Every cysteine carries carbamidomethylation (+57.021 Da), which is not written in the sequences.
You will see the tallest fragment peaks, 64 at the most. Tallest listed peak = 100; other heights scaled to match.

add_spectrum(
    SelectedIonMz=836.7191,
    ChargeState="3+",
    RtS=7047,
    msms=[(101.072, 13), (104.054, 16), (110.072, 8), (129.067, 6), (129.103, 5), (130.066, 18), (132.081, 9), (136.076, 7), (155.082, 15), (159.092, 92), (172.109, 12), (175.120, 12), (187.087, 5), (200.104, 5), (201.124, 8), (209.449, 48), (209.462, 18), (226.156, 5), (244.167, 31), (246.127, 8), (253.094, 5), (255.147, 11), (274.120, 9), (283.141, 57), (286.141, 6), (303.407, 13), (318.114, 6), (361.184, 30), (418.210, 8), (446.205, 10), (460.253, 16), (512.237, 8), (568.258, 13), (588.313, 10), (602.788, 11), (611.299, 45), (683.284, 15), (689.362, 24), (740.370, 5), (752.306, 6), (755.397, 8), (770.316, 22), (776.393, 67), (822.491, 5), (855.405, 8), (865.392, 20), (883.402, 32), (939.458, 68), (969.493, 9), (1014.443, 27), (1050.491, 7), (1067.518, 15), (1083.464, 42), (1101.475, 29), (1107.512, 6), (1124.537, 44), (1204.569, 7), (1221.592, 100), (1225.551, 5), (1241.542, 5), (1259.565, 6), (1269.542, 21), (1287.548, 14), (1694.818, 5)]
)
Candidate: MADLHDSIMSWPGQYSTQVGER
Certainty: 99%
Modifications: none
Formula: C107H162N30O36S2
Cleavages seen: 17 of 21
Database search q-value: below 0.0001
Order taken from the database: M1-D3, L4-H5, G20-E21
Identified fragments:
101.072 immonium Q
104.054 immonium M
110.072 immonium H
136.076 immonium Y
155.082 internal PG
159.092 immonium W
175.120 y1
201.124 internal SI
246.127 internal SW-CO
253.094 internal HD
274.120 internal SW
283.141 internal PGQ
286.141 internal VGE
318.114 b3
361.184 y3
446.205 internal PGQY
460.253 y4
568.258 b5
588.313 y5
602.788 y11-NH3^2
611.299 y11^2
683.284 b6
689.362 y6
752.306 b7-H2O
770.316 b7
776.393 y7
855.405 a8
865.392 b8-H2O
883.402 b8
939.458 y8
1014.443 b9
1050.491 y9-NH3
1067.518 y9
1083.464 b10-H2O
1101.475 b10
1107.512 y10-NH3
1124.537 y10
1204.569 y11-NH3
1221.592 y11
1259.565 a11
1269.542 b11-H2O
1287.548 b11

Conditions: This one is from Drosophila melanogaster. The study maps mitochondrial protein methylation in Drosophila larvae using stable isotope labelling of amino acids in flies (methyl-SILAF) on holidic food. These runs appear to test whether folate species contribute methyl groups to proteins: larvae were fed heavy-labelled serine and total lysates were compared with a background run. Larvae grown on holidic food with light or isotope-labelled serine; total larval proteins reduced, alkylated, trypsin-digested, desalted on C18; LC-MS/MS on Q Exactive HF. Digestion was done with trypsin. Ions fragmented via HCD.